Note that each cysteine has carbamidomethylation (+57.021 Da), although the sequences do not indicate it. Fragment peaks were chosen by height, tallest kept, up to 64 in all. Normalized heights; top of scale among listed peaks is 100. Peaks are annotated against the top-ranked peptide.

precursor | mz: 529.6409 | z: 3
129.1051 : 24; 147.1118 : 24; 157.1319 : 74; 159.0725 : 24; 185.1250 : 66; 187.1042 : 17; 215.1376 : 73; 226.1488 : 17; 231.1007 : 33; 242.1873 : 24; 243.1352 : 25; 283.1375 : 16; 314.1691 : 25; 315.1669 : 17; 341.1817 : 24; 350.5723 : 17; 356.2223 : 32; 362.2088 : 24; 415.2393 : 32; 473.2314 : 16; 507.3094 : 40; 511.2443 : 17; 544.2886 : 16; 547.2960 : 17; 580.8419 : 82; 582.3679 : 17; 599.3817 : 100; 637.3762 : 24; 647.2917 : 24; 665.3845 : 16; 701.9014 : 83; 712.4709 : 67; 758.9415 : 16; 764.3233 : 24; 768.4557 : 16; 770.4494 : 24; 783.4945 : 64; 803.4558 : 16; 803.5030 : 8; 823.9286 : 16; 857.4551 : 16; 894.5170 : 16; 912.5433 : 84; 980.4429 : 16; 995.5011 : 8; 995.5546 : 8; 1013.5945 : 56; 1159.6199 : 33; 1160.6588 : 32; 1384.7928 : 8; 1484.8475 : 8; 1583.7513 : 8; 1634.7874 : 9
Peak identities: y1+ = 147.1118, a2+ = 157.1319, b2+ = 185.1250, b3+ = 314.1691, y3-NH3+ = 341.1817, y9++ = 507.3094, y10++ = 580.8419, y5-NH3+ = 582.3679, y5+ = 599.3817, y11++ = 637.3762, y12++ = 701.9014, y6+ = 712.4709, y7+ = 783.4945, y8+ = 912.5433, y9+ = 1013.5945, y10+ = 1160.6588, y12-H2O+ = 1384.7928
Candidate peptides: {"ALELFTEAIKLNPK": "near certain"}
Modified residues: none | Formula: C74H123N17O21 | Theoretical neutral mass: 1585.9079 Da | Precursor error: -4.5 ppm | Bond coverage: 9 of 13 | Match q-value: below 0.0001 | Protein: ST13 Hsp70 interacting protein (LOC109049411, A0A8C1R2B2) | Protein positions: 129-142 | Organism: Cyprinus carpio | Observed mass: 1585.901 Da | Order not fixed by the main ion series: A1-L2, K10-P13

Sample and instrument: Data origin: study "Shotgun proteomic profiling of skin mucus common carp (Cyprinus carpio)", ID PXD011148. The specimen is from Cyprinus carpio. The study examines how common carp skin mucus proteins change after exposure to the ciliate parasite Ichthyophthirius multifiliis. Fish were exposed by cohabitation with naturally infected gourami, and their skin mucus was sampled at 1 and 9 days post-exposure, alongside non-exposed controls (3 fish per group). Conditions of this sample: material: skin mucus; treatment: Ichthyophthirius multifiliis exposure by cohabitation; time: 1 day post-exposure; group: exposed 1 day. Digestion of the proteins employed trypsin. Spectrometer: TripleTOF 5600.